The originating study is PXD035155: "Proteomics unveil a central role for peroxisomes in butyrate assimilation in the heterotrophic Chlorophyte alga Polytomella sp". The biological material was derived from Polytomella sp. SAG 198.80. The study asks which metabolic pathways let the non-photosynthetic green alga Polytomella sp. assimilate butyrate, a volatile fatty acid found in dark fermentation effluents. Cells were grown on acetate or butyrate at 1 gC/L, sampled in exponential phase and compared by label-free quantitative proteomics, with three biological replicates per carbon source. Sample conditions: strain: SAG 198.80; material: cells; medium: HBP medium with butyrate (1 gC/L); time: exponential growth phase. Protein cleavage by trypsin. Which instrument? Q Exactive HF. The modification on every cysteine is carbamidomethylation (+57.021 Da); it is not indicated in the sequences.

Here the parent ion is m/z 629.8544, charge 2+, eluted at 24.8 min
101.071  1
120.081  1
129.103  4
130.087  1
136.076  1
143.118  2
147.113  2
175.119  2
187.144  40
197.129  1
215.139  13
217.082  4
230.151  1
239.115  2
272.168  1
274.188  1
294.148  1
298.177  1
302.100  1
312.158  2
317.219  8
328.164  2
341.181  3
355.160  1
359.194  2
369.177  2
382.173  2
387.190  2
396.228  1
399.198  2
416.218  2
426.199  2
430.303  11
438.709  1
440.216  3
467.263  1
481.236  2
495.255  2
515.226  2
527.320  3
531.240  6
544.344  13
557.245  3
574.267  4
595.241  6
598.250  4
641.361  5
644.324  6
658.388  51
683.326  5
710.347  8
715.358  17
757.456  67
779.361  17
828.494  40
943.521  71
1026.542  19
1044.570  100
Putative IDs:
  TLTN[Deamidated]AVNNLGLK - 0.99
PTMs: deamidation on N4
Precursor error: +1.1 ppm
Explained intensity: 79%
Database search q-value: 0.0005
Assignments: y1 147.11, y3 317.22, y4 430.30, y5 544.34, y6 658.39, y7 757.46, y8 828.49, y9 943.52, y10 1044.57, b2 215.14, b7 715.36, y1-H2O 129.10, y1-NH3 130.09, y5-NH3 527.32, y6-NH3 641.36, b2-H2O 197.13, b3-H2O 298.18, a2 187.14, TN[Deamidated] internal 217.08, VNN internal 328.16, TN[Deamidated]AV internal 387.19, AVNN internal 399.20